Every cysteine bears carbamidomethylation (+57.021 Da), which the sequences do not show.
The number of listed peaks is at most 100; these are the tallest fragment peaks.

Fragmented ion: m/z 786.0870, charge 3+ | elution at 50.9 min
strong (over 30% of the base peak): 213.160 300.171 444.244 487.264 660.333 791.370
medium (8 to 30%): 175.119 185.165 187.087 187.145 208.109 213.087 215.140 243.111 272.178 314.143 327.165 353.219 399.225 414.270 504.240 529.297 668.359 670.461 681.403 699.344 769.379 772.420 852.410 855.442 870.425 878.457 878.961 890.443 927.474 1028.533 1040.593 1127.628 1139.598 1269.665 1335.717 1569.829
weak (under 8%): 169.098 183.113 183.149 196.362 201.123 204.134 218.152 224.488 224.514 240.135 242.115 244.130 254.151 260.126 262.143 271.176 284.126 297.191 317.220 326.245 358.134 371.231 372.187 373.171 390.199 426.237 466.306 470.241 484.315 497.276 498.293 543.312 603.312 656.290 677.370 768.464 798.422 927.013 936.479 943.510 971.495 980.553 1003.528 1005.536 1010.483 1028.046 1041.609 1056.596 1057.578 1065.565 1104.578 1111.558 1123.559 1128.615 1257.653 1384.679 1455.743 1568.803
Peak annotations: 262.143 is y2 +DK; 390.199 is y3 +Q; 504.240 is y4 +N; 603.312 is y5 +V; 660.333 is y6 +G; 791.370 is y7 +M; 890.443 is y8 +V; 1003.528 is y9 +I; 1104.578 is y10 +T; 213.160 is b2 +VL; 326.245 is b3 +I; 484.315 is b5 +SA; 1139.598 is b11; 677.370 is b13(2+) +IT; 927.013 is b18(2+); 244.130 is y2-H2O; 372.187 is y3-H2O; 373.171 is y3-NH3; 466.306 is b5-H2O; 1335.717 is b13-H2O; 668.359 is b13-H2O(2+); 185.165 is a2; 240.135 is APA internal; 297.191 is PAK internal; 327.165 is SAPA internal; 358.134 is NQD internal; 656.290 is PAKDED internal
Match: VLISAPAKDEDITIVMGVNQDK (confidence 0.99)
Modified residues: none
Molecular formula: C102H174N26O35S
Monoisotopic mass: 2355.2356 Da
Precursor error: +1.5 ppm
Source protein: Type I glyceraldehyde-3-phosphate dehydrogenase (gap, A0ABY6I3E6)
Protein positions: 118-139
Taxon: Streptomyces peucetius
Order not shown by the fragments: V1-L2, S4-A5, P6-D11, D21-K22
Further peaks fit a co-eluting peptide: SGVTVAISDVVVPEAK/2 at m/z 785.94, with 218.152 is y2; 444.244 is b5; 543.312 is y5; 943.510 is y9; 1056.596 is y10; 1127.628 is b12

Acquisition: Taxonomy: Streptomyces peucetius subsp. caesius. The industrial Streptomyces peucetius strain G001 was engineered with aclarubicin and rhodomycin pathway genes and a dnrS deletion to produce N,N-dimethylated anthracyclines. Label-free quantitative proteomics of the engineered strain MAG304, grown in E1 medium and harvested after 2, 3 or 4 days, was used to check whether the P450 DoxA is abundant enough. The peptides come from proteins digested with trypsin. Peptides were fragmented with HCD and the spectra were recorded on Q Exactive HF.